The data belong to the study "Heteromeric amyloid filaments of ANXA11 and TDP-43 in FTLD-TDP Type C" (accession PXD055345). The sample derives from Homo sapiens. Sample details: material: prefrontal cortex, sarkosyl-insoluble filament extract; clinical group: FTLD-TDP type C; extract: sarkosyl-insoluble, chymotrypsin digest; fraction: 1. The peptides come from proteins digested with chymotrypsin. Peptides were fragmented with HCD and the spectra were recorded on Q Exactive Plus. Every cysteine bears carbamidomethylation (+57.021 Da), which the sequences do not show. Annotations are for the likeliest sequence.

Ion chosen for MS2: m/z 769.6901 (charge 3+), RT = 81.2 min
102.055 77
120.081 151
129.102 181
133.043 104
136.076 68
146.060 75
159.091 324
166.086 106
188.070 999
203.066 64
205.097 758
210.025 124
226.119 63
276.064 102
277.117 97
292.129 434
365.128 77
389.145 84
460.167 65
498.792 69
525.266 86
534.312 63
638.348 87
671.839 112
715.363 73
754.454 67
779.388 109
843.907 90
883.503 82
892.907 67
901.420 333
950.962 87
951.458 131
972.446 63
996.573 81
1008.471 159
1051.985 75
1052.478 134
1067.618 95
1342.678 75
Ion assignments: [(102.055, "imm(E)"), (133.043, "imm(C(cam))"), (159.091, "imm(W)"), (203.066, "internal-DS"), (205.097, "y1"), (226.119, "b2-H2O"), (276.064, "internal-CD"), (292.129, "y2"), (389.145, "y3-H2O"), (460.167, "internal-DSQE"), (498.792, "b8++"), (534.312, "b9++"), (671.839, "b11++"), (715.363, "b12++"), (754.454, "b6"), (779.388, "b13++"), (843.907, "b14++"), (883.503, "b7"), (892.907, "b15-NH3++"), (901.420, "b15++"), (950.962, "b16++"), (951.458, "b16++ isotope"), (996.573, "b8"), (1008.471, "b17++"), (1051.985, "b18++"), (1052.478, "b18++ isotope"), (1067.618, "b9"), (1342.678, "b11")]
Top hit: KDLRQIELACDSQEDVDSW [very high, 99%]
Molecular formula: C96H151N27O37S; Precursor error: -0.0 ppm; Observed mass: 2306.048 Da